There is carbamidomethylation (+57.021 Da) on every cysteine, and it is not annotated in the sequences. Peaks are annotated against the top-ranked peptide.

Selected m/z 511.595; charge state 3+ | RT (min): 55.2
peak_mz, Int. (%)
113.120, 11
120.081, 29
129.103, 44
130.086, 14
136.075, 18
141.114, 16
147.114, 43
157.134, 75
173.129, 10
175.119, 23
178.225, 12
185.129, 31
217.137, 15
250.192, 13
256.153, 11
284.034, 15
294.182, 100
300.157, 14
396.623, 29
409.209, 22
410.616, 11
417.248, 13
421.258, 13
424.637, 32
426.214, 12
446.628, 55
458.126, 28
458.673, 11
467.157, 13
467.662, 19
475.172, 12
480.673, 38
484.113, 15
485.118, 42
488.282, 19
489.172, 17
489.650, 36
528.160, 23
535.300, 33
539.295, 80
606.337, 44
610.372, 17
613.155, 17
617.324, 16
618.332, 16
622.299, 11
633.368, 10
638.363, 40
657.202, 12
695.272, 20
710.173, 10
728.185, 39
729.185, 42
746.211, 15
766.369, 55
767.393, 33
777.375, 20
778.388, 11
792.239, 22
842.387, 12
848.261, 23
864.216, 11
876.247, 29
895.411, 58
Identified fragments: 120.08 is imm. F, 175.12 is y1, 421.26 is y3, 426.21 is b4, 535.30 is y4, 539.30 is b5, 606.34 is y5, 610.37 is a6, 638.36 is b6, 766.37 is y6, 895.41 is y7
Rank 1: GRDPLVECANFVR [almost certain]
Modifications: only the fixed ones | Chemical formula: C65H105N21O20S | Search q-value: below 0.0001 | Order not fixed by the main ion series: G1-P4, F11-V12

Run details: Cleaved with trypsin. Acquisition: HCD on Orbitrap Fusion Lumos.